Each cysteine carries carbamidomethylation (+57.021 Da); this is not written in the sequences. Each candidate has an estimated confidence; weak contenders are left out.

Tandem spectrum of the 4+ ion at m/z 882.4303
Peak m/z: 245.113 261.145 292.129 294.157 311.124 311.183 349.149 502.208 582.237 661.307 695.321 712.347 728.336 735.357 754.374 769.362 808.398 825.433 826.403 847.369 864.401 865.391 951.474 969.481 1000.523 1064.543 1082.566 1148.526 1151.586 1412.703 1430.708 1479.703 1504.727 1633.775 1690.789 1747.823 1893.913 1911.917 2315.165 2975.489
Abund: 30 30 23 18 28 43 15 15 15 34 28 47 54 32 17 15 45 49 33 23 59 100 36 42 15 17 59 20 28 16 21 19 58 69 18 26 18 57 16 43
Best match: QVCNPIISGLYQGAGGPGPGGFGAQGPKGGSGSGPTIE
Est. probability: 60%
Observed mass: 3525.692 Da
Assignments:
261.145 → y2
292.129 → internal YQ
349.149 → internal YQG
502.208 → b4
582.237 → b5-17
695.321 → b6-17
712.347 → b6
808.398 → b7-17
825.433 → b7
951.474 → b9-18
969.481 → b9
1082.566 → b10
1412.703 → b13-18
1430.708 → b13
1633.775 → b36^2
1893.913 → y22-18
1911.917 → y22

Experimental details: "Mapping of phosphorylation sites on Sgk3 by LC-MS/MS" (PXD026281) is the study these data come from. Species: Homo sapiens. Conditions of this sample: strain: HEK 293T cells (expression host); material: purified recombinant Sgk3 protein; extract: GluC digest. Digestion enzyme: Glu-C. Source instrument: Q Exactive. Fragment m/z values are singly charged equivalents where a charge could be assigned, and as recorded otherwise.